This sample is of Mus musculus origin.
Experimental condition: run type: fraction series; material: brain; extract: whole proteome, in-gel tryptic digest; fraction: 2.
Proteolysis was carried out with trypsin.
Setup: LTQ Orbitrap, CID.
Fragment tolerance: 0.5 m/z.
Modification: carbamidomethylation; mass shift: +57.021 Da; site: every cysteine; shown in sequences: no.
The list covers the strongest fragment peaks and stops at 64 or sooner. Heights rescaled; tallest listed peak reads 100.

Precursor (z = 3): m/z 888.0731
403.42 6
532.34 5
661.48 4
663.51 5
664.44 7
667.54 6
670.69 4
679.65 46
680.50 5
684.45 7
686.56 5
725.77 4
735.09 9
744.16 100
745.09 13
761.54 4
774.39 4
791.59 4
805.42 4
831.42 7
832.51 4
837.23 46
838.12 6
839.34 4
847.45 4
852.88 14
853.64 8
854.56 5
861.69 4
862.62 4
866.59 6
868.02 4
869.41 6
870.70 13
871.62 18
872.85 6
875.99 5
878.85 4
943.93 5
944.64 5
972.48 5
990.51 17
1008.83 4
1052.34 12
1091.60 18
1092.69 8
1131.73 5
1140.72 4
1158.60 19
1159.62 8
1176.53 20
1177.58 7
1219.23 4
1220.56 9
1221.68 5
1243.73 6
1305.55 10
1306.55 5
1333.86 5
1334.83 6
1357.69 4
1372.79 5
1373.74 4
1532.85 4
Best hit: ADEMLSEDVSVEPEGDQGLESLQGK
Confidence in the match: 0.90
Calculated mass: 2661.1963 Da; Precursor error: +0.4 ppm; Backbone bonds with an ion: 10 of 24; From protein: Serine/threonine-protein kinase WNK1 (Wnk1, P83741); Taxon: Mus musculus; Precursor neutral mass: 2661.197 Da
Annotated peaks:
744.16 y14 2+
679.65 y13 2+
837.23 y16 2+
1176.53 b11
1158.60 b11-H2O
990.51 b9
1052.34 y20 2+
1305.55 b12
735.09 y14-H2O 2+
1159.62 b11-H2O M+1
831.42 y8
1177.58 b11 M+1
1306.55 b12 M+1
943.93 y18 2+
1131.73 y11
972.48 b9-H2O
532.34 y5
1357.69 y13
661.48 y6
774.39 y7
832.51 y8 M+1